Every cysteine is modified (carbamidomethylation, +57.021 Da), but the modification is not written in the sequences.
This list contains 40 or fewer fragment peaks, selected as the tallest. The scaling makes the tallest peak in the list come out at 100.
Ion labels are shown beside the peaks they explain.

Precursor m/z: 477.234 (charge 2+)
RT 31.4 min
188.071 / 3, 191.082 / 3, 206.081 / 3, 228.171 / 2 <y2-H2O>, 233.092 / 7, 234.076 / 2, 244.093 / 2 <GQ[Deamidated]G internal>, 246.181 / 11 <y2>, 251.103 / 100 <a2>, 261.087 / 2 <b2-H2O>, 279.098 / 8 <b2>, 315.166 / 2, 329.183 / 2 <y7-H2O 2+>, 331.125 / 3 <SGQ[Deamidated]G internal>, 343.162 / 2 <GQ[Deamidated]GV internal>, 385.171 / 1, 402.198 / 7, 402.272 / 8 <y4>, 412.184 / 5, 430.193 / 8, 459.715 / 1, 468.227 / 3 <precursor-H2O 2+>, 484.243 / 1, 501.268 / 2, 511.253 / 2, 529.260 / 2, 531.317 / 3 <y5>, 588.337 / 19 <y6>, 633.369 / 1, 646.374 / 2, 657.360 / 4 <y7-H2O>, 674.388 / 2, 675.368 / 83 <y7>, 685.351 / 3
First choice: DYSGQ[Deamidated]GVVK
Certainty: 99%
PTMs: deamidation on Q5 | Elemental formula: C41H64N10O16 | Theoretical neutral mass: 952.4502 Da | Backbone bonds with an ion: 5 of 8 | Protein match: WD repeat-containing protein 1 (WDR1, O75083) | Location: 397-405 | Taxon: Homo sapiens | Stretches of unproven order: D1-Y2, G6-V7, V8-K9

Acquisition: The sample under study is from Homo sapiens. The digestion used trypsin. Tandem mass spectra were obtained by HCD.